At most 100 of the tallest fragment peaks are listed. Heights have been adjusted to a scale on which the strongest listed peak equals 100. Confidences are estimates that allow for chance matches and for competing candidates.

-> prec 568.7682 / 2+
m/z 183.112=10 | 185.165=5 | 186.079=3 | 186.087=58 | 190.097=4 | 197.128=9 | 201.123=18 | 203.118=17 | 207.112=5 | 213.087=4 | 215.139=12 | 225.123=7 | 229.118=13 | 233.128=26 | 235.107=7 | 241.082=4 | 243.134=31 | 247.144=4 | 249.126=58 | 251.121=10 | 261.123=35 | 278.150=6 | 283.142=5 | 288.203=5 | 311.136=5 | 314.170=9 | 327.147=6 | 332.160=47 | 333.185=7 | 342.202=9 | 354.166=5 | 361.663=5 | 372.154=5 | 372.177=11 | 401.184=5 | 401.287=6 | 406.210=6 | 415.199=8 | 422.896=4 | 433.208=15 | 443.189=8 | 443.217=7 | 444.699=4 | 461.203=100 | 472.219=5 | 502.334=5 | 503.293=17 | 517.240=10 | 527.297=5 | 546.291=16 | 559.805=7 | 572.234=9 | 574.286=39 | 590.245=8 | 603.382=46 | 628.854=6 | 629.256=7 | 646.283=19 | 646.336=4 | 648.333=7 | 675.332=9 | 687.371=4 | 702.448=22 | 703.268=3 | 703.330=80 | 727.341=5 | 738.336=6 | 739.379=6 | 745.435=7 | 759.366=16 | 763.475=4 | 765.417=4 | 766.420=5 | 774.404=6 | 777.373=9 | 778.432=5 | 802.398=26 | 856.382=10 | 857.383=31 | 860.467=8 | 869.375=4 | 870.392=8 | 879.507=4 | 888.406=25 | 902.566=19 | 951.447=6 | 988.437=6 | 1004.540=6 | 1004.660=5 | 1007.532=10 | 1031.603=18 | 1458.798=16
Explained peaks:
249.13 → y2
951.45 → y8
186.09 → b2
283.14 → b3
517.24 → b5
646.28 → b6
759.37 → b7
888.41 → b8
629.26 → b6-NH3
870.39 → b8-H2O
Best candidate: GQPYAEIEVM, secure, 99%
PTMs: none
Monoisotopic mass: 1135.5220 Da
Precursor mass error: -0.1 ppm
Explained intensity: 17%
Backbone bonds with an ion: 6 of 9
Source protein: Acetyl-CoA carboxylase (ACC1, Q00955)
Position in protein: 725-734
Observed mass: 1135.522 Da
Residues whose order the peaks leave open: G1-Q2, Y4-A5, V9-M10

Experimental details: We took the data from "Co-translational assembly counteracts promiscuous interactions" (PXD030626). Material from Saccharomyces cerevisiae was analysed. Recorded for this sample: material: affinity pull-down eluate. Digestion of the proteins employed trypsin. The measurements were made on Orbitrap Fusion Lumos. Where isotope peaks gave a fragment's charge, it was converted to its singly charged m/z.